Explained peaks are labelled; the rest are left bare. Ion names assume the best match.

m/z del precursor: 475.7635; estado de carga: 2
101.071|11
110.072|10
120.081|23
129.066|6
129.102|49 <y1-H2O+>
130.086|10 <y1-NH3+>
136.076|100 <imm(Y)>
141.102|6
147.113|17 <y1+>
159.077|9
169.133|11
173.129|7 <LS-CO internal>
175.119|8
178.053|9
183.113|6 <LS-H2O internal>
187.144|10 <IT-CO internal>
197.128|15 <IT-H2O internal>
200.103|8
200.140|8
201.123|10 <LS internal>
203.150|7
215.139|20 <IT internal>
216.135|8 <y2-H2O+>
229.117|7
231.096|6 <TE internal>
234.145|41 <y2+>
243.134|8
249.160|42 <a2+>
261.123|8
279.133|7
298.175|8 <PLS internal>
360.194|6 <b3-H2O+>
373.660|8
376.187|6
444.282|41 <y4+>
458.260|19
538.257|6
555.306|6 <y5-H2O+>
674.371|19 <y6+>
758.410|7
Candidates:
#1 YITEPLSK 98%
Precursor mass error: +0.4 ppm
Bond coverage: 4 of 7
Protein: Glucosaminyl (N-acetyl) transferase 1, core 2 (GCNT1, A0A0B8RZK2)

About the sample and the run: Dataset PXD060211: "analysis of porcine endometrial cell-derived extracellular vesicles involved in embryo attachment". Sampled organism(s): Sus scrofa domesticus. Conditions of this sample: strain: primary endometrial cells; material: extracellular vesicles from cell culture medium; medium: DMEM without fetal bovine serum. Digestion was done with trypsin. MS used: Q Exactive.